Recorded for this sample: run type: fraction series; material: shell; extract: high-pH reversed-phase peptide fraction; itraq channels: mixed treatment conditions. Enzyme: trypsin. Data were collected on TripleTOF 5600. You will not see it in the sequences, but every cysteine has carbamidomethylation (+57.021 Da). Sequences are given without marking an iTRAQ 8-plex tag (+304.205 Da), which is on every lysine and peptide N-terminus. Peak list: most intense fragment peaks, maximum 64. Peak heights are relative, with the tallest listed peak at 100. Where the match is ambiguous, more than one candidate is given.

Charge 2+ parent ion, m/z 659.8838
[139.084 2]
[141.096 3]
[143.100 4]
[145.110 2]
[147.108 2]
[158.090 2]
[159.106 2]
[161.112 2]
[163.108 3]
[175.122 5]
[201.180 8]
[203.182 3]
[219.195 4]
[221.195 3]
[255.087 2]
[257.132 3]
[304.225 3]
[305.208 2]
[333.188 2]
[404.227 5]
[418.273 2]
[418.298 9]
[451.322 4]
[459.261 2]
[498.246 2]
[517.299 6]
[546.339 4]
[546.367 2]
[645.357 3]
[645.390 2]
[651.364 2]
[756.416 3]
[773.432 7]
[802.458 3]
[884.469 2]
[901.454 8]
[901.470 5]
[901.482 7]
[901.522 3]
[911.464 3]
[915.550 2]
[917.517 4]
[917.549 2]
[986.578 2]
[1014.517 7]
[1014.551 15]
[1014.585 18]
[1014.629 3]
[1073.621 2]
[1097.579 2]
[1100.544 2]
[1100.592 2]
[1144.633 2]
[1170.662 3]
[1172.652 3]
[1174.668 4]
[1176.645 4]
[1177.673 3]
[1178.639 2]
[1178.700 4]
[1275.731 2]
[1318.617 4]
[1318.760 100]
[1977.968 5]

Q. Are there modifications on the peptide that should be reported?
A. No, nothing to report.

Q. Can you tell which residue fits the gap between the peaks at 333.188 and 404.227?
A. Gap of 71.039 observed, consistent with residue mass 71.037 for alanine (A).

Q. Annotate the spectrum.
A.
m/z 333.19: y3 +SAR
m/z 404.23: y4 +A
m/z 517.30: y5 +I
m/z 645.36: y6 +Q
m/z 773.43: y7 +Q
m/z 901.48: y8 +Q
m/z 418.30: b1 +L
m/z 802.46: b4 +QQQ
m/z 915.55: b5 +I
m/z 986.58: b6 +A
m/z 1073.62: b7 +S
m/z 158.09: y1-NH3
m/z 884.47: y8-NH3

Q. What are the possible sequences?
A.
1) LQQQIASAR - very high

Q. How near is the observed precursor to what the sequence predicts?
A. Calculation gives m/z 659.8909, hence an error of -10.7 ppm.

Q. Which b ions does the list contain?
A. b1, b4, b5, b6 and b7.